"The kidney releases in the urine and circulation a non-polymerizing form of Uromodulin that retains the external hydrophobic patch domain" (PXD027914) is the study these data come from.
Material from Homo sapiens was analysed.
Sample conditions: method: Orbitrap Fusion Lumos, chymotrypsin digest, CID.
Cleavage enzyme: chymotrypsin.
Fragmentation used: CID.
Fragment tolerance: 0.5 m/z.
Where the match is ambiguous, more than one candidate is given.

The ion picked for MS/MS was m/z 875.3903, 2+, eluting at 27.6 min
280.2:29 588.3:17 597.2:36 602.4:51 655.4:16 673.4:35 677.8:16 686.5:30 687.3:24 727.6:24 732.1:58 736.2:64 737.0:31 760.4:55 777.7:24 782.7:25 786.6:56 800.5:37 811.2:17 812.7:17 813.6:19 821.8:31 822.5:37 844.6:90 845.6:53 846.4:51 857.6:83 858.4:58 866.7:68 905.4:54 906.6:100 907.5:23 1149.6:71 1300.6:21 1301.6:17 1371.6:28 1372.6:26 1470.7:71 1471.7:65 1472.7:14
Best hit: VQVSDRDEGENAAVTC(+57.02) (0.90)
Matched intensity: 31%; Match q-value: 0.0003; Protein: Protocadherin-1 (PCDH1, Q08174); Position in protein: 417-432; Residues whose order the peaks leave open: V1-D7, E8-A12
What each peak is:
y2	280.2
b13²⁺	686.5
b14²⁺	736.2
b15²⁺	786.6
b7	800.5
prec-H2O²⁺	866.7
b12	1300.6
b12+i	1301.6
b13	1371.6
b13+i	1372.6
b14	1470.7
b14+i	1471.7